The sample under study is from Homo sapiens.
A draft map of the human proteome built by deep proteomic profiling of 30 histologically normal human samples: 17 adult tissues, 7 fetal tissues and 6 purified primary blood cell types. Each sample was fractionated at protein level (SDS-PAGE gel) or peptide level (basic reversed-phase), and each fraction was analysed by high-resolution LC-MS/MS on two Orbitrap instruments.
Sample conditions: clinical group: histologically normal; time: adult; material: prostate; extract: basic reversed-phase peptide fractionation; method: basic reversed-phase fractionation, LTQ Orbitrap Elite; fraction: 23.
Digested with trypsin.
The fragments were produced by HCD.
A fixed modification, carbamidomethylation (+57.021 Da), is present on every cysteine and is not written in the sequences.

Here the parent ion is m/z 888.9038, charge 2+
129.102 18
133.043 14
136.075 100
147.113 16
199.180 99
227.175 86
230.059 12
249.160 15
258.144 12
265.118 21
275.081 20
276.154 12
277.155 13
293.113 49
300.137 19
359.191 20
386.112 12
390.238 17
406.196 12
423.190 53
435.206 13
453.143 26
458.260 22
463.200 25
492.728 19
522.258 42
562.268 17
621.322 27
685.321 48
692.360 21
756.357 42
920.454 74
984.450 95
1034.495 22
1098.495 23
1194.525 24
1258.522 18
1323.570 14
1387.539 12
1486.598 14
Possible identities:
1. LLYECNPMAYVM[Oxidation]EK [0.99]
Modifications: oxidation on M12; Chemical formula: C78H121N17O24S3; Theoretical neutral mass: 1775.7933 Da; Error: -0.1 ppm; Cleavages seen: 11 of 13; Source protein: Fructose-1,6-bisphosphatase 1 (FBP1, P09467); Position in protein: 278-291; Order not fixed by the main ion series: P7-M8
Ion assignments: y(1) (147.11) | y(2) (276.15) | y(3) (423.19) | y(4) (522.26) | y(5) (685.32) | y(6) (756.36) | y(8) (984.45) | y(8)^2 (492.73) | y(9) (1098.50) | y(10) (1258.52) | b(2) (227.18) | b(3) (390.24) | y(1)-18 (129.10) | y(2)-18 (258.14) | y(3)-64 (359.19) | y(4)-64 (458.26) | y(5)-64 (621.32) | y(6)-64 (692.36) | y(8)-64 (920.45) | y(9)-64 (1034.50) | y(10)-64 (1194.53) | y(11)-64 (1323.57) | a(2) (199.18) | internal LY-28 (249.16) | internal YE-28 (265.12) | internal CN (275.08) | internal LY (277.16) | internal YE (293.11) | internal PMA (300.14) | internal LYE (406.20) | internal YEC (453.14) | internal PMAY (463.20) | internal PMAYV (562.27) | immonium C(cam) (133.04) | immonium Y (136.08)